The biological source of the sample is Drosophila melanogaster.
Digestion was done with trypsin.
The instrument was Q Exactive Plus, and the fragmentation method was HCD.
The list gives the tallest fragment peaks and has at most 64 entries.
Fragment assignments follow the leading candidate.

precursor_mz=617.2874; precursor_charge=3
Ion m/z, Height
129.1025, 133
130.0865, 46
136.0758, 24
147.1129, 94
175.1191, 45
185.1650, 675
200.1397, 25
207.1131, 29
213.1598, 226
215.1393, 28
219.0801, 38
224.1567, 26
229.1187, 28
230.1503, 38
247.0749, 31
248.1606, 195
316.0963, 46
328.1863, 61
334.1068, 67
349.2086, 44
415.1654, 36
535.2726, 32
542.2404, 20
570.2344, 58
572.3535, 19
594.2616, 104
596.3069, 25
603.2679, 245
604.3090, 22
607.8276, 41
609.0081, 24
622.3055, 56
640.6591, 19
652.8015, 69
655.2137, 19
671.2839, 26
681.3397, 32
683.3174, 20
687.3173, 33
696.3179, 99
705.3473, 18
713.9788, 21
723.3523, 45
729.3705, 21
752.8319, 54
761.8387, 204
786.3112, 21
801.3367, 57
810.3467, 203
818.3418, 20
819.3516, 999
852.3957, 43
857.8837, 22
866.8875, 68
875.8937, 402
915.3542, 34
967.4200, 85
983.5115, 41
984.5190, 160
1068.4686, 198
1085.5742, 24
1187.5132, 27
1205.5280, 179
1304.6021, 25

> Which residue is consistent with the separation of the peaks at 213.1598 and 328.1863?
The interval measures 115.0265 and matches aspartate (D), residue mass 115.0269.

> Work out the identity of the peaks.
147.1129: y1 +K
248.1606: y2 +T
349.2086: y3 +T
535.2726: y5 +GE
622.3055: y6 +S
723.3523: y7 +T
852.3957: y8 +E
967.4200: y9 +D
1068.4686: y10 +T
1205.5280: y11 +H
603.2679: y11²⁺
1304.6021: y12 +V
652.8015: y12²⁺
696.3179: y13²⁺ +S
761.8387: y14²⁺ +M
819.3516: y15²⁺ +D
875.8937: y16²⁺ +L
213.1598: b2 +VL
328.1863: b3 +D
129.1025: y1-H2O
130.0865: y1-NH3
230.1503: y2-H2O
705.3473: y7-H2O
1187.5132: y11-H2O
594.2616: y11-H2O²⁺
687.3173: y13-H2O²⁺
752.8319: y14-H2O²⁺
810.3467: y15-H2O²⁺
866.8875: y16-H2O²⁺
185.1650: a2
219.0801: MS internal
229.1187: LD internal
247.0749: DM internal
316.0963: DMS-H2O internal
334.1068: DMS internal

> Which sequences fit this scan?
1. VLDMSVHTDETSGETTK: confident, 99%